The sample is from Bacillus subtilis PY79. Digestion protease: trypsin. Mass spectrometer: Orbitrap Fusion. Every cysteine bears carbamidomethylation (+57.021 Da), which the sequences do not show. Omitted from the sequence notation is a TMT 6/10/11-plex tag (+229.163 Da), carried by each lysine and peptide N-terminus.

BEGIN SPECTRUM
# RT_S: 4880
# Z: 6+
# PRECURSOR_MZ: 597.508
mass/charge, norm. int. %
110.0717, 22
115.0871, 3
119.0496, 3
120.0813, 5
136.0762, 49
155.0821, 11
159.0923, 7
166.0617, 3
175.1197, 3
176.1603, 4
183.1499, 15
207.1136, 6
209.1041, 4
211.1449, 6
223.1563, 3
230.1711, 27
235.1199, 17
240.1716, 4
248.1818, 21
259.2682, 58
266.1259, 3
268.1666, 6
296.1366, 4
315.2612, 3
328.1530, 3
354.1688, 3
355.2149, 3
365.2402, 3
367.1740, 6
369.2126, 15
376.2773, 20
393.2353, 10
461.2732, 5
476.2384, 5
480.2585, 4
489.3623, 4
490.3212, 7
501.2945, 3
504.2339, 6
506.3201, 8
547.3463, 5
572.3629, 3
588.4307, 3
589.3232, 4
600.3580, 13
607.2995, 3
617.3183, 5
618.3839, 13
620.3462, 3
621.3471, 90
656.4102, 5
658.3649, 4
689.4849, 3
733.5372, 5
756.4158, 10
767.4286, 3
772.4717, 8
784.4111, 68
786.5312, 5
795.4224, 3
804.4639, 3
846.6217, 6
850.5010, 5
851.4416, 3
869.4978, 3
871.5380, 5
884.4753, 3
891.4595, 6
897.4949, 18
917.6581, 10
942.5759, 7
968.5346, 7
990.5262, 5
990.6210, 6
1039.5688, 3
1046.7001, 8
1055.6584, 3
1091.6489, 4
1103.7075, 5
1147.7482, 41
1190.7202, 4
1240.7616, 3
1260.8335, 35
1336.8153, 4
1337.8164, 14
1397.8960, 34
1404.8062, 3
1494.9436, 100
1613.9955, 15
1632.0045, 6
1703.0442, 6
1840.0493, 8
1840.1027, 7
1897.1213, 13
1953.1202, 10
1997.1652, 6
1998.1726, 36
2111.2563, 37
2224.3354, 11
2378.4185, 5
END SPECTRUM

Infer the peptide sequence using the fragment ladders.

Precursor m/z = 597.508, charge = 6+, neutral mass = 3579.004 Da.

The y ions, taken from the C-terminus, build up from water plus a proton (19.018):
y1 376.2773: +357.2595 = K(+229.16)
y2 733.5372: +357.2599 = K(+229.16)
y3 846.6217: +113.0845 = L/I
y4 917.6581: +71.0364 = A
y5 1046.7001: +129.0420 = E
y6 1147.7482: +101.0481 = T
y7 1260.8335: +113.0853 = L/I
y8 1397.8960: +137.0625 = H
y9 1494.9436: +97.0476 = P
y10 1632.0045: +137.0609 = H
y11 1703.0442: +71.0397 = A
y12 1840.1027: +137.0585 = H
y13 1897.1213: +57.0186 = G
y14 1998.1726: +101.0513 = T
y15 2111.2563: +113.0837 = L/I
y16 2224.3354: +113.0791 = L/I
y18 2378.4185: +154.0831 = a gap that fits G + P (order open)
From: last y ion; to: whole peptide (MH+); difference: 1201.59 = unidentified residues

From the N-terminus, the b series, with one proton (1.007) as its origin:
b1 393.2353: +392.2280 = Y with the terminal +229.16
b2 506.3201: +113.0848 = L/I
b3 621.3471: +115.0270 = D
b4 784.4111: +163.0640 = Y
b5 897.4949: +113.0838 = L/I
b6 968.5346: +71.0397 = A
b7 1039.5688: +71.0342 = A

Between the cleavages of b 1039.5688 and y 2378.4185, by the precursor mass: 163.03 = Y

Sequence with mass gaps: YLDYLAAY{154.0831}LLTGHAHPHLTEALKK. Each L may be isoleucine.

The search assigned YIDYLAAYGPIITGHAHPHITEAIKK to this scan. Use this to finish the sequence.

GP weighs 154.074, for the gap of 154.0831.
Calculated mass 3579.022 Da; observed 3579.004 Da.

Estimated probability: 99%
Assigned peaks: 110.07 = immonium H, 136.08 = immonium Y, 155.08 = int(GP), 183.15 = int(PI-CO), 209.10 = int(HA), 211.14 = int(PI), 230.17 = tag ion, 235.12 = int(HP), 266.13 = int(GHA), 268.17 = int(GPI), 296.14 = int(TGH), 365.24 = a1, 367.17 = int(TGHA), 376.28 = y1, 393.24 = b1, 506.32 = b2, 621.35 = b3, 733.54 = y2, 756.42 = a4, 784.41 = b4, 846.62 = y3, 869.50 = a5, 897.49 = b5, 917.66 = y4, 968.53 = b6, 1039.57 = b7, 1046.70 = y5, 1147.75 = y6, 1260.83 = y7, 1397.90 = y8, 1494.94 = y9, 1614.00 = y10-H2O, 1632.00 = y10, 1703.04 = y11, 1840.10 = y12, 1897.12 = y13, 1998.17 = y14, 2111.26 = y15, 2224.34 = y16, 2378.42 = y18